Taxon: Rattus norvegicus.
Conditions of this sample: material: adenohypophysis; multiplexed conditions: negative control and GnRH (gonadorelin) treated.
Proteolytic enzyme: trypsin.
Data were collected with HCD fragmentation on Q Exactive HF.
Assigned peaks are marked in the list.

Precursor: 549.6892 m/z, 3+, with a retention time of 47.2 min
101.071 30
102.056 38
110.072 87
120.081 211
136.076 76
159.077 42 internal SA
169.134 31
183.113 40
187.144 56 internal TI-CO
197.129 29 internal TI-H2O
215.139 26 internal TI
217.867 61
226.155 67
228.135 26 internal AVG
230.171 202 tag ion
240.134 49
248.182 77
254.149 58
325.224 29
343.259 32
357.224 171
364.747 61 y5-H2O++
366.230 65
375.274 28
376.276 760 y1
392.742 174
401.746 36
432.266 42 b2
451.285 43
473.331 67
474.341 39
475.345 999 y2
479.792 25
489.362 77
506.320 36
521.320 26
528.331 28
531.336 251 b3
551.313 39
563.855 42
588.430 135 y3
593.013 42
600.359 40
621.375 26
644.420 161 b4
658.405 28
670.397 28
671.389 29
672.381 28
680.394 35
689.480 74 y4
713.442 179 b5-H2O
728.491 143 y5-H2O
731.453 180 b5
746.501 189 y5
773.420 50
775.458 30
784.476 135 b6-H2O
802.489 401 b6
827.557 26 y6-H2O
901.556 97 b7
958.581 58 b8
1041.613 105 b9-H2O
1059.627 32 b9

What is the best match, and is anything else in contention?
[+229.1629]-TTVISAVGTIVK[+229.1629] - high

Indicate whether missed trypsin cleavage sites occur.
No, none.

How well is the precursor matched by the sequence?
Theoretical m/z 549.6867; mass error +4.5 ppm.